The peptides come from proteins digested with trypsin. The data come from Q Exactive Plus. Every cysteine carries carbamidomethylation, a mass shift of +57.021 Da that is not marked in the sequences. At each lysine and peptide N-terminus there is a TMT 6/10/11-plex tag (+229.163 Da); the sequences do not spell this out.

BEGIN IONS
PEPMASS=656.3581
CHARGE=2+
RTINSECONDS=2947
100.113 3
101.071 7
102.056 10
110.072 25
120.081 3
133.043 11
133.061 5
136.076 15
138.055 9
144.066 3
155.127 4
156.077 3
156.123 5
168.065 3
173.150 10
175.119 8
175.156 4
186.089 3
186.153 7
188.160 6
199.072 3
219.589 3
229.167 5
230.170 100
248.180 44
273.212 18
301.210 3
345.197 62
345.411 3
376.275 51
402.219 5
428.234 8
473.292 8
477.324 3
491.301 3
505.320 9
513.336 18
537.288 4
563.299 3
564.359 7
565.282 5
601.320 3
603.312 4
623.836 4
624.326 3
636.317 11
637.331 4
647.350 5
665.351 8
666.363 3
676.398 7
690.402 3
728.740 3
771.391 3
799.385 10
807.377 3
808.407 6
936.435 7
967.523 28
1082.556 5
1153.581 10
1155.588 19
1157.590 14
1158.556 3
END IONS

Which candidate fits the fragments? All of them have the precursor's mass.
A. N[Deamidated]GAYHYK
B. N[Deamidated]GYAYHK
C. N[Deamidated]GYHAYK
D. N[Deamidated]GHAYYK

Answer: B
b and y ions matched to peaks: 7 for A, 10 for B, 6 for C and 5 for D.

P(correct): 0.99
Marked peaks: [(110.07, "immonium H"), (136.08, "immonium Y"), (230.17, "whole tag"), (345.20, "b1"), (376.28, "y1"), (402.22, "b2"), (513.34, "y2"), (537.29, "a3"), (565.28, "b3"), (636.32, "b4"), (647.35, "prec-H2O²⁺"), (676.40, "y3"), (771.39, "a5"), (799.39, "b5"), (936.44, "b6"), (967.52, "y6")]